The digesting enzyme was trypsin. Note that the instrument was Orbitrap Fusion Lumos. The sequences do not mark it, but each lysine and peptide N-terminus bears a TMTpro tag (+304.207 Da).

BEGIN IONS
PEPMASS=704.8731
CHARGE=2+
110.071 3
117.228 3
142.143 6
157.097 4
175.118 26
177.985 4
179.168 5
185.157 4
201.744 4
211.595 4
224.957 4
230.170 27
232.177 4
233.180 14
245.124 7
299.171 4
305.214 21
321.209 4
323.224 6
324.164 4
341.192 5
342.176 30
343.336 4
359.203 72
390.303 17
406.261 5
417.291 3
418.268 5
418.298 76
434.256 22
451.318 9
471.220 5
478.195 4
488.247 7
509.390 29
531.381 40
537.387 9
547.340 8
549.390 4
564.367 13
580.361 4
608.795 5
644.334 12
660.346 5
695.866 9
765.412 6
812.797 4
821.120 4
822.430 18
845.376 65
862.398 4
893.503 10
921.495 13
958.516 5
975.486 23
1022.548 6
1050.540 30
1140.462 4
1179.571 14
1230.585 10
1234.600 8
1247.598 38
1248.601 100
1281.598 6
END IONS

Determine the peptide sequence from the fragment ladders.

Charge 2+ and m/z 704.8731 put the neutral mass of the precursor at 1407.732 Da.

y series, C-terminal residue first, counted from water plus a proton (19.018):
y1 175.118: +156.100 = R
y3 359.203: +184.085 = a gap that may be P + S (this step gives no order)
y4 488.247: +129.044 = E
y? 644.334: +156.087 = a gap that may be R, or G + V (this step gives no order)
y? 862.398: +218.064 = a gap that may be A + M(+15.99), or M + S (this step gives no order)
y? 975.486: +113.088 = L/I
Delta mass, final y ion to intact peptide (MH+): 433.25 = E with the terminal +304.21

b ladder (N-terminus first), start = proton (1.007):
b1 434.256: +433.249 = E with the terminal +304.21
b2 547.340: +113.084 = L/I
b? 765.412: +218.072 = a gap that may be A + M(+15.99), or M + S (this step gives no order)
b? 822.430: +57.018 = G
b? 921.495: +99.065 = V
b? 1050.540: +129.045 = E
From: last b ion; to: whole peptide (MH+ - H2O); difference: 340.19 = a stretch that the mass alone does not identify

Together the steps give EL{218.072}GVE{184.085}R, with each open stretch written as its mass. Read L as L or I.

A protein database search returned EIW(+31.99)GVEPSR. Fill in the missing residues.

The gap of 218.072 is W(+31.99), calculated 218.069.
The gap of 184.085 is PS, calculated 184.085.
The whole peptide comes to 1407.732 Da, against 1407.732 measured.

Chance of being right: 90%
Fragment annotation: y_3 = 359.20 | y_7-17 = 845.38 | y_3-17 = 342.18 | b_6 = 1050.54 | y_1 = 175.12 | y_8 = 975.49 | b_1 = 434.26 | tag ion = 305.21 | b_4 = 822.43 | b_5 = 921.50 | y_6 = 644.33 | a_5 = 893.50 | prec-18^2+ = 695.87 | b_2 = 547.34 | y_2-17 = 245.12 | y_4 = 488.25 | a_6 = 1022.55 | b_3 = 765.41 | a_1 = 406.26 | y_4-17 = 471.22 | y_3-18 = 341.19 | y_7 = 862.40